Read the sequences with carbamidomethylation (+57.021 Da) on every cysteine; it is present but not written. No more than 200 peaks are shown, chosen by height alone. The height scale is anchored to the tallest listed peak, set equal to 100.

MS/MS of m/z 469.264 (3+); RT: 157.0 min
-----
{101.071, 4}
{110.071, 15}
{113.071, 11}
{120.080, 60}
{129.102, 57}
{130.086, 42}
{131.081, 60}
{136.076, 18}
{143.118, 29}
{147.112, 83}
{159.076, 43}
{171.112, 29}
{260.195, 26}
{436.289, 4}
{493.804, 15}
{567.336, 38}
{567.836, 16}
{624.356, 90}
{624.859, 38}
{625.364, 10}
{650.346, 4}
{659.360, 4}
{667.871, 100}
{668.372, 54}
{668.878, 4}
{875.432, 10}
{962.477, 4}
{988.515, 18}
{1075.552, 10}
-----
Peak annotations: y1 147.112, y2 260.195, y7++ 436.289, y8++ 493.804, y9++ 567.336, y10++ 624.356, y11++ 667.871, b2 159.076, y1-H2O 129.102, y1-NH3 130.086, y11-NH3++ 659.360, a2 131.081, Q immonium 101.071, F immonium 120.080, y9++ M+1 567.836, y10++ M+1 624.859, y10++ M+2 625.364, y11++ M+1 668.372, y11++ M+2 668.878
Shortlist:
  ASNFDRLTQLIK - 99%
Modifications: none; Monoisotopic mass: 1404.7725 Da; Backbone bonds with an ion: 7 of 11; Observed mass: 1404.770 Da

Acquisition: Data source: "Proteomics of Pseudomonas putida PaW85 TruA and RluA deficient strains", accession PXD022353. In terms of species, the sample is from Pseudomonas putida KT2440. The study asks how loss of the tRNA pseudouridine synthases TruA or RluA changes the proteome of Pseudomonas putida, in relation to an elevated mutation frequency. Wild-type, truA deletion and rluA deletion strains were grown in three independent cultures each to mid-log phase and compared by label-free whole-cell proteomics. Peptides were produced with trypsin as the protease. Acquisition was done on LTQ Orbitrap XL.